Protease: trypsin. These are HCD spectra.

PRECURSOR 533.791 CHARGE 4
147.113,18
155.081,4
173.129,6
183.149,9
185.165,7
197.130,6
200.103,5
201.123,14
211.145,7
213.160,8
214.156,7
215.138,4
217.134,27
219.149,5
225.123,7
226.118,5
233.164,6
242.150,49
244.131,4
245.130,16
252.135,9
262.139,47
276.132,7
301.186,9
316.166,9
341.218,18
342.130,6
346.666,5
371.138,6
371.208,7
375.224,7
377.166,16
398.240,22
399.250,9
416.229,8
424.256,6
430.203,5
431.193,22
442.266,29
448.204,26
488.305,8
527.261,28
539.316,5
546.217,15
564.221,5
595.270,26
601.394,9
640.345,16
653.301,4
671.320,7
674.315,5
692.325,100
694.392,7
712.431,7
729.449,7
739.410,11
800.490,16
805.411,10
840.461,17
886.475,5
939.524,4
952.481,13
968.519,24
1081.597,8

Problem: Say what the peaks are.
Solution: 147.11 (y1 +K), 262.14 (y2 +D), 377.17 (y3 +D), 448.20 (y4 +A), 595.27 (y5 +F), 692.33 (y6 +P), 346.67 (y6²⁺), 805.41 (y7 +L), 952.48 (y8 +F), 242.15 (b2 +IQ), 341.22 (b3 +V), 442.27 (b4 +T), 539.32 (b5 +P), 840.46 (b8 +PGF), 968.52 (b9 +Q), 1081.60 (b10 +L), 244.13 (y2-H2O), 674.32 (y6-H2O), 225.12 (b2-NH3), 424.26 (b4-H2O), 214.16 (a2), 155.08 (int PG), 173.13 (int VT-CO), 183.15 (int LP-CO), 185.17 (int LV-CO), 201.12 (int VT), 211.15 (int LP), 213.16 (int LV), 217.13 (int PF-CO), 245.13 (int PF), 252.14 (int PPG), 276.13 (int FQ), 316.17 (int PFA), 431.19 (int PFAD), 527.26 (int PPGFQ), 546.22 (int PFADD), 640.35 (int PPGFQL)

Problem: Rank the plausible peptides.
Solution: IQVTPPGFQLVFLPFADDK
Match probability: 99%

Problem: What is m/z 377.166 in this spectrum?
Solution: m/z 377.166: y3, the last 3 residues (DDK), charge 1+.

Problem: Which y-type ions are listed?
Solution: y1, y2, y3, y4, y5, y6, y7 and y8.

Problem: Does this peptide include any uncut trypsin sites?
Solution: Count: 0.

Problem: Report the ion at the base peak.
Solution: The identity of the m/z 692.325 peak is y6: the last 6 residues (PFADDK), charge 1+.